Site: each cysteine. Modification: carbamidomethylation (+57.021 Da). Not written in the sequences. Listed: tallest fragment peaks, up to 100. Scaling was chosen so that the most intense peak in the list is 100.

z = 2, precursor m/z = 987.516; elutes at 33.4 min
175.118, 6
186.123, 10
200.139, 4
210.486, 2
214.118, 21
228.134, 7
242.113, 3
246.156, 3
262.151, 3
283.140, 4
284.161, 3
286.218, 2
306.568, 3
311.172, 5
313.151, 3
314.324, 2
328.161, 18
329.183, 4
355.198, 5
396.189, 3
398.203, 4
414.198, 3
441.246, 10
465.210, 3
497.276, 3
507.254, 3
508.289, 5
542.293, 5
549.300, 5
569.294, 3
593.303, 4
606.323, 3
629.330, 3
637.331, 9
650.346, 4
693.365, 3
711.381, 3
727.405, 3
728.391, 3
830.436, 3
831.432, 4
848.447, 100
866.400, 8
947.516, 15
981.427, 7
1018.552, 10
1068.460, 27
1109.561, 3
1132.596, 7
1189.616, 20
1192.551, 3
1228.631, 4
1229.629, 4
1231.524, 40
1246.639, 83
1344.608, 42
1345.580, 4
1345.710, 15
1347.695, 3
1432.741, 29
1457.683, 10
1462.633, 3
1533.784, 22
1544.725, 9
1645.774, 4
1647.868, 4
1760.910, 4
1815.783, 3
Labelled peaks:
175.118,y1
262.151,y2
549.300,y5
650.346,y6
848.447,y8
947.516,y9
1018.552,y10
1132.596,y11
1189.616,y12
1246.639,y13
1345.710,y14
1432.741,y15
1533.784,y16
1760.910,y18
214.118,b2
328.161,b3
441.246,b4
542.293,b5
629.330,b6
728.391,b7
830.436,y8-H2O
1228.631,y13-H2O
1109.561,b12-NH3
186.123,a2
200.139,internal-NL-CO
228.134,internal-NL
311.172,internal-NLT-H2O
329.183,internal-NLT
1229.629,y13-H2O 13C
Candidate: NVNLTSVGGNAVPTTSSISR [confident]
PTMs: none
Theoretical neutral mass: 1973.0178 Da
Matched intensity: 63%
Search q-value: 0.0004
Neutral mass: 1973.017 Da
Order not shown by the fragments: N1-V2, P13-T14, S16-I18

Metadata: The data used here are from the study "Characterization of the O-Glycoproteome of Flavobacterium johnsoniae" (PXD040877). Source organism: Flavobacterium johnsoniae UW101. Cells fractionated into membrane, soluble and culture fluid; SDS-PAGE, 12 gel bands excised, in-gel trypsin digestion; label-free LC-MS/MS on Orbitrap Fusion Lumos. Conditions of this sample: strain: UW101; extract: SDS-PAGE gel bands, trypsin digest. Proteins were proteolysed with trypsin. Analysis was carried out on Orbitrap Fusion Lumos.